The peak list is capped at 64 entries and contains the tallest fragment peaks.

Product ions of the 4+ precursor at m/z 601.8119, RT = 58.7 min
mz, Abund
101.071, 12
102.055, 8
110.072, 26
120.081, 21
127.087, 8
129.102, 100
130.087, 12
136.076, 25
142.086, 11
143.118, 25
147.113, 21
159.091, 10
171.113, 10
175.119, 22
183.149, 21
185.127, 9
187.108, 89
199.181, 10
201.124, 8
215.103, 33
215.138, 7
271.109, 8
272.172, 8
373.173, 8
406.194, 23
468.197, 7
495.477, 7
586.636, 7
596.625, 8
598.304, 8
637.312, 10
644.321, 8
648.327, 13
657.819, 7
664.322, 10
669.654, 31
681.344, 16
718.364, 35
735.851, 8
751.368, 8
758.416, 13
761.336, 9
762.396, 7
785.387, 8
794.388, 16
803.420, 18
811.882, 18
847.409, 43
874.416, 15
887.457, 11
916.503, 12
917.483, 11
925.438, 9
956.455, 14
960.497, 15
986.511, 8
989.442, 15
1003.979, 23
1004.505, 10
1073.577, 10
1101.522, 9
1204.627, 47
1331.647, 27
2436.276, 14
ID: KVAVPSTVHC[Carbamidomethyl]DHLIEAQISGDK
How sure: fairly confident, 90%
Formula: C103H170N30O34S; Intensity explained: 39%; From protein: Aconitate hydratase, mitochondrial (mAcon2, Q8T4D6); Position in protein: 115-136; Protein's organism: Drosophila melanogaster
Peak identities:
147.113	y1+
406.194	y4+
718.364	y7+
847.409	y8+
960.497	y9+
1073.577	y10+
811.882	y14++
637.312	y17+++
1003.979	y18++
669.654	y18+++
1331.647	b12+
586.636	b16+++
129.102	y1-H2O+
130.087	y1-NH3+
657.819	b12-NH3++
373.173	internal-ISGD
101.071	immonium Q
102.055	immonium E
110.072	immonium H

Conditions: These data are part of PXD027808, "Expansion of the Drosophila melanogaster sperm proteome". Species of origin: Drosophila melanogaster. Conditions of this sample: strain: w1118; material: sperm from seminal vesicles; time: 7 days old; medium: cornmeal medium. Digested with trypsin. The data come from Q Exactive.